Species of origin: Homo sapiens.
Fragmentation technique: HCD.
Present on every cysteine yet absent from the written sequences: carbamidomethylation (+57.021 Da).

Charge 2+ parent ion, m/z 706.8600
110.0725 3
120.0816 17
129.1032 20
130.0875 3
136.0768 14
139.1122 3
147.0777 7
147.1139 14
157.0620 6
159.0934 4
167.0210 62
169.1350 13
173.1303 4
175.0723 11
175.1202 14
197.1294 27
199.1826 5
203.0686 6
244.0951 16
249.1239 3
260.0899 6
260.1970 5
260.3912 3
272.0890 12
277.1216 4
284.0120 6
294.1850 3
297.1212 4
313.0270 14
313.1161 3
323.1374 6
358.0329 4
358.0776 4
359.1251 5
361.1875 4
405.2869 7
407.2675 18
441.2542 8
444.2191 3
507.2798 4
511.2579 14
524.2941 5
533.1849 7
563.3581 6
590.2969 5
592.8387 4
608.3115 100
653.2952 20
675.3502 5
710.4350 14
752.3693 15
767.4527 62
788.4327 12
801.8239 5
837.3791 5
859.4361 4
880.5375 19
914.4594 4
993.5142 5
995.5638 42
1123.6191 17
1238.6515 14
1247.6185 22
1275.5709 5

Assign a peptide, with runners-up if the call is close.
- SSDGADIGFGVFLK (99%)

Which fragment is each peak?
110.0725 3 unknown
120.0816 17 Imm-F
129.1032 20 y1-H2O
130.0875 3 y1-NH3
136.0768 14 unknown
139.1122 3 unknown
147.0777 7 a2
147.1139 14 y1
157.0620 6 b2-H2O
159.0934 4 unknown
167.0210 62 unknown
169.1350 13 unknown
173.1303 4 unknown
175.0723 11 b2
175.1202 14 unknown
197.1294 27 unknown
199.1826 5 unknown
203.0686 6 unknown
244.0951 16 DGA internal
249.1239 3 unknown
260.0899 6 SDG internal
260.1970 5 y2
260.3912 3 unknown
272.0890 12 b3-H2O
277.1216 4 unknown
284.0120 6 unknown
294.1850 3 unknown
297.1212 4 unknown
313.0270 14 unknown
313.1161 3 unknown
323.1374 6 unknown
358.0329 4 unknown
358.0776 4 unknown
359.1251 5 DGAD internal
361.1875 4 GFGV internal
405.2869 7 unknown
407.2675 18 y3
441.2542 8 unknown
444.2191 3 unknown
507.2798 4 unknown
511.2579 14 unknown
524.2941 5 unknown
533.1849 7 b6
563.3581 6 y5
590.2969 5 unknown
592.8387 4 unknown
608.3115 100 unknown
653.2952 20 unknown
675.3502 5 unknown
710.4350 14 y6
752.3693 15 unknown
767.4527 62 y7
788.4327 12 unknown
801.8239 5 unknown
837.3791 5 unknown
859.4361 4 unknown
880.5375 19 y8
914.4594 4 unknown
993.5142 5 unknown
995.5638 42 y9
1123.6191 17 y11
1238.6515 14 y12
1247.6185 22 unknown
1275.5709 5 unknown

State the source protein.
SEC14-like protein 3 (SEC14L3, Q9UDX4), residues 308 to 321.

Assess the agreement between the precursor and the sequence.
The deviation from the calculated m/z of 706.8564 is +5.0 ppm.

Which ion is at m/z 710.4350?
The signal at m/z 710.4350 is annotated y6: the last 6 residues (FGVFLK), charge 1+.